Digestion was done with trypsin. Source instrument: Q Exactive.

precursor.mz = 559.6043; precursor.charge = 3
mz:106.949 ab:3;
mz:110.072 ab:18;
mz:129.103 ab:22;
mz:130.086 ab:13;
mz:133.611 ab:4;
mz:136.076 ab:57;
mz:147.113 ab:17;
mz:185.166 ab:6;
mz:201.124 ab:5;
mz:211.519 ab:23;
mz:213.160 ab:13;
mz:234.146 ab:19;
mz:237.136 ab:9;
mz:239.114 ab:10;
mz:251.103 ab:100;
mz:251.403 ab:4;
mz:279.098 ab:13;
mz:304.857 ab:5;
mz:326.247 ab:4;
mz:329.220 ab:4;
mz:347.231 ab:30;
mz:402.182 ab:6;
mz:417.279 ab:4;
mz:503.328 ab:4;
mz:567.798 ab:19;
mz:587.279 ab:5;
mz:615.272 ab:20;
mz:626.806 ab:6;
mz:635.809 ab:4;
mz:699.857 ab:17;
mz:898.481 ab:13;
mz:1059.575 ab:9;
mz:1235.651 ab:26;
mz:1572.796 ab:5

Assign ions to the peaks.
147.11 = y1 | 898.48 = y7 | 567.80 = y9++ | 1235.65 = y10 | 699.86 = y11++ | 279.10 = b2 | 587.28 = b9++ | 129.10 = y1-H2O | 130.09 = y1-NH3 | 251.10 = a2 | 201.12 = internal VT | 237.14 = internal HV | 239.11 = internal TH | 110.07 = imm. H | 136.08 = imm. Y

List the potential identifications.
DYYTHVTHRDIEK - confident

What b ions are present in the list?
b2 and b9.